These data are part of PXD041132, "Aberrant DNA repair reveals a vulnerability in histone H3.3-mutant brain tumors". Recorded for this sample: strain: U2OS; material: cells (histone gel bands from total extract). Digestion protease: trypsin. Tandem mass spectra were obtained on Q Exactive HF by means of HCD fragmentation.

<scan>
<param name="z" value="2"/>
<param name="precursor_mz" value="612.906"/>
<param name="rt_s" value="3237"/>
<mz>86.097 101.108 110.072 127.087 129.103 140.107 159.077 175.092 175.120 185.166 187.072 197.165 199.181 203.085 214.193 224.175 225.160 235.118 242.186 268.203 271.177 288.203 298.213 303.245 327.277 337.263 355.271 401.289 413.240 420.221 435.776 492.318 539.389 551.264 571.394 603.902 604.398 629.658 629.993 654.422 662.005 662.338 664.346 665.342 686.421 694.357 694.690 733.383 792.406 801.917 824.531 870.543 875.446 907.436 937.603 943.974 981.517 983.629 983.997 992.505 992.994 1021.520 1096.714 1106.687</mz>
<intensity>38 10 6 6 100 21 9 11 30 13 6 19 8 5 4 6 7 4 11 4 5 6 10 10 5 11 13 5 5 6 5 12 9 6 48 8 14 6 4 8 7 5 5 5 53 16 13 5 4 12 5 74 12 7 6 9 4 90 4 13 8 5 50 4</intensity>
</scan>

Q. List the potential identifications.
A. KLIK(prop)DGLIIR
Conf.: highly likely

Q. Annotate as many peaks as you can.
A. Imm-L/I 86.097; a1 101.108; y1 175.120; a2 214.193; b2-H2O 224.175; b2-NH3 225.160; b2 242.186; y2-NH3 271.177; y2 288.203; internal-IK(prop) 298.213; a3 327.277; b3-H2O 337.263; b3 355.271; y3 401.289; internal-IK(prop)D 413.240; y7²⁺ 435.776; y8²⁺ 492.318; b4 539.389; y5 571.394; p-H2O²⁺ 603.902; p-NH3²⁺ 604.398; b5 654.422; y6 686.421; b7 824.531; y7 870.543; b8 937.603; y8 983.629; y9 1096.714

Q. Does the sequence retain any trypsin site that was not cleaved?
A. 1 in total, after K1.

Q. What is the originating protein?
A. Large ribosomal subunit protein eL19 (RPL19, P84098), residues 43 to 52.

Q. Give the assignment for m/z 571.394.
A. The identity of the m/z 571.394 peak is y5: the last 5 residues (GLIIR), charge 1+.

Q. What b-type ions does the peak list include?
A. b2, b3, b4, b5, b7 and b8.